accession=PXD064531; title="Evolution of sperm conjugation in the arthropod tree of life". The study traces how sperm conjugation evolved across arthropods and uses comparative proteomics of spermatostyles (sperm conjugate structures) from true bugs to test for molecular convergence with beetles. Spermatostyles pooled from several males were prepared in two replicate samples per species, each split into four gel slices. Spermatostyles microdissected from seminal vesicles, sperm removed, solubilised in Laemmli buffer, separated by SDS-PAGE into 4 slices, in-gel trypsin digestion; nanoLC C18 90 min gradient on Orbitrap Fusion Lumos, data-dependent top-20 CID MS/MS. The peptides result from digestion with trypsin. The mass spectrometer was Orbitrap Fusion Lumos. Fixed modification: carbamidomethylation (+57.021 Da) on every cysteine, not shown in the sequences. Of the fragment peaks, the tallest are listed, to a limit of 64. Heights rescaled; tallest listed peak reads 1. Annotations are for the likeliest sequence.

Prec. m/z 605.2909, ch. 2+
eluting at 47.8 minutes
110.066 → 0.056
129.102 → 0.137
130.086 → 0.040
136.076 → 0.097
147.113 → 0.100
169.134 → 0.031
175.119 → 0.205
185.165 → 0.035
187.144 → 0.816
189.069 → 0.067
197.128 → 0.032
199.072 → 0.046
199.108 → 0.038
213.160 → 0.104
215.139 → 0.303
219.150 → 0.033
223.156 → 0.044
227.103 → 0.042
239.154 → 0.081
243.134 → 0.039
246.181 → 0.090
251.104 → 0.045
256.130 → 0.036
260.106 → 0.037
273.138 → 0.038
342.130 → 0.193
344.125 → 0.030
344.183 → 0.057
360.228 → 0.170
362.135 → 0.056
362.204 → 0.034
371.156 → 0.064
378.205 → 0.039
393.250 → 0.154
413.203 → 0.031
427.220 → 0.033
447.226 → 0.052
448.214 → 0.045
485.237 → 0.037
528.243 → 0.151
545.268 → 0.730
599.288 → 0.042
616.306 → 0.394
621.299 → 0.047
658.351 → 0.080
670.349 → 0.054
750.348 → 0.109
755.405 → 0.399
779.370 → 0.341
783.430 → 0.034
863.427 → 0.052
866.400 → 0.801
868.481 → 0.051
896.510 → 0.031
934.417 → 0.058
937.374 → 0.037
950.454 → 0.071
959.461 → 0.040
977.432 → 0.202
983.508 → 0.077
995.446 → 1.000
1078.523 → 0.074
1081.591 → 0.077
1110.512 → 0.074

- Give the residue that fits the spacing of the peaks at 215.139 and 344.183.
  A gap of 129.044 fits glutamate (E), residue mass 129.043.

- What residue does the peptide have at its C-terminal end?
  It is arginine (R).

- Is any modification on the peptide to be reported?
  No, none.

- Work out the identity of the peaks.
  175.119 = y1 | 448.214 = y4 | 545.268 = y5 | 273.138 = y5²⁺ | 616.306 = y6 | 779.370 = y7 | 866.400 = y8 | 995.446 = y9 | 215.139 = b2 | 344.183 = b3 | 528.243 = y5-NH3 | 977.432 = y9-H2O | 197.128 = b2-H2O | 413.203 = b4-H2O | 187.144 = a2 | 243.134 = LE internal | 251.104 = SY internal | 256.130 = PGT internal | 371.156 = PGTD internal | 136.076 = Imm-Y

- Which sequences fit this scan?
  TLESYAPGTDR
Certainty: firm, 99%
Lower-ranked matches: none found
Likely also present: MGASLECVNTK, charge 2, m/z 605.28; its peaks: 147.113 = y1 | 189.069 = b2 | 260.106 = b3 | 362.204 = y3 | 621.299 = y5 | 750.348 = y6 | 863.427 = y7 | 1078.523 = y10